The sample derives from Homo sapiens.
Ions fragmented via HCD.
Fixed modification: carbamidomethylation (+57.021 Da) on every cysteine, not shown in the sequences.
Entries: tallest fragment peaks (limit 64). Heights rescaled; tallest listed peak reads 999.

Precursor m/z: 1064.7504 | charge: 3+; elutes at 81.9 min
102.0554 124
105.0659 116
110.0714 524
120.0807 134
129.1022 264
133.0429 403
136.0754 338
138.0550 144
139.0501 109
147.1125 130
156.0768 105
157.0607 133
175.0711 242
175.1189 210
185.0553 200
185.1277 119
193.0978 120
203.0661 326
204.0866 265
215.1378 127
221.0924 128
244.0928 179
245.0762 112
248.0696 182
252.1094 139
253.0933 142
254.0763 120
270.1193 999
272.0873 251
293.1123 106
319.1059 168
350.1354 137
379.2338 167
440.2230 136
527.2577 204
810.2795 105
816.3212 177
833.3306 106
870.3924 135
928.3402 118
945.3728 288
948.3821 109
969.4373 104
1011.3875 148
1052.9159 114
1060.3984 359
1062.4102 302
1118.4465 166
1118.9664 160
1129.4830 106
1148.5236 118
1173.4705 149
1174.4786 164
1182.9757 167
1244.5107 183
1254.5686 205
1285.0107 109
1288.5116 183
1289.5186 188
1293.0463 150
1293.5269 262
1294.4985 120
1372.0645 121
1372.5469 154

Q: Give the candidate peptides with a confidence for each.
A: DSSCGTGYELTEDNSCKDIDECESGIHN - 0.99

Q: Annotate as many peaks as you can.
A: 270.1193 = y2+ | 110.0714 = Imm-H | 133.0429 = Imm-C(cam) | 1060.3984 = y9+ | 136.0754 = Imm-Y | 203.0661 = b2+ | 945.3728 = y8+ | 272.0873 = b3-H2O+ | 175.0711 = a2+ | 527.2577 = y5+ | 185.0553 = b2-H2O+ | 1289.5186 = y11+ isotope | 1288.5116 = y11+ | 248.0696 = int SC | 816.3212 = y7+ | 319.1059 = int CGT | 1182.9757 = y20++ | 1118.4465 = y19++ | 1174.4786 = y20-NH3++ | 1293.0463 = y22++ | 1173.4705 = y10+ | 1011.3875 = y17++ | 253.0933 = y2-NH3+ | 252.1094 = y2-H2O+ | 350.1354 = int GYE | 440.2230 = y4+ | 221.0924 = int GY | 215.1378 = int LT | 102.0554 = Imm-E | 1372.0645 = y24++ | 193.0978 = int GY-CO | 928.3402 = y8-NH3+ | 1052.9159 = y18-H2O++ | 245.0762 = int ED | 293.1123 = int YE | 810.2795 = b8-H2O+

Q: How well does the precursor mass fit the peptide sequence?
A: Calculated m/z 1064.7485 implies an error of +1.8 ppm.

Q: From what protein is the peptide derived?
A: Fibulin-1 (FBLN1, P23142), residues 245 to 272.